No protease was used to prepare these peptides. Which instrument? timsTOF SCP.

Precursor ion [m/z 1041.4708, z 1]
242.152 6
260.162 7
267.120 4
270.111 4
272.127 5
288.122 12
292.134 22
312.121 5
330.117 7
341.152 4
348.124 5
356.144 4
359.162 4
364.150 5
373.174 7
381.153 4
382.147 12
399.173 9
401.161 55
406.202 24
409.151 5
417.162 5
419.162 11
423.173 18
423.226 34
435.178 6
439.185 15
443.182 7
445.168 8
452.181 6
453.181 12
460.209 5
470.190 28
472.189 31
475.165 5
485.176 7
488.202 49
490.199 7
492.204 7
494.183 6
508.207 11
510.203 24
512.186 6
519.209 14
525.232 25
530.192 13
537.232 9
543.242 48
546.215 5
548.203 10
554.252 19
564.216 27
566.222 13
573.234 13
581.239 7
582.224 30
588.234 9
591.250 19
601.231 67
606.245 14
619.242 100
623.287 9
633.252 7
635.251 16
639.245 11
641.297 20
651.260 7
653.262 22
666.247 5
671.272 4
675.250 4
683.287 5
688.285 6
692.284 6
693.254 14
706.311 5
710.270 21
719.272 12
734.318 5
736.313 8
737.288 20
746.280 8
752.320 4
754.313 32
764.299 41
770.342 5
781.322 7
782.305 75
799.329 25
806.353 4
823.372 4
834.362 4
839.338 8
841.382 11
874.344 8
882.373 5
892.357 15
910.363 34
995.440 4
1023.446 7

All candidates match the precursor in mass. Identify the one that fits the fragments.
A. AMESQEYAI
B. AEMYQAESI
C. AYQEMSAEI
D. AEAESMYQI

D, which is AEAESMYQI. In terms of matched b and y ions, the counts are 4 for A, 2 for B, 4 for C and 10 for D.

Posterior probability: 99%
Identified fragments: 619.242: b6; 782.305: b7; 601.231: b6-H2O; 488.202: b5; 764.299: b7-H2O; 423.226: y3; 910.363: b8; 754.313: a7; 470.190: b5-H2O; 510.203: SMYQ internal; 292.134: YQ internal; 641.297: y5; 591.250: a6; 423.173: MYQ internal; 892.357: b8-H2O; 382.147: SMY internal; 288.122: AES internal; 419.162: AESM internal; 841.382: y7; 537.232: y4-NH3; 623.287: y5-H2O; 330.117: ESM-H2O internal; 260.162: y2; 1023.446: precursor-H2O; 242.152: y2-H2O; 882.373: a8; 272.127: b3; 348.124: ESM internal; 770.342: y6; 460.209: a5; 417.162: EAES internal; 823.372: y7-H2O; 752.320: y6-H2O; 270.111: AES-H2O internal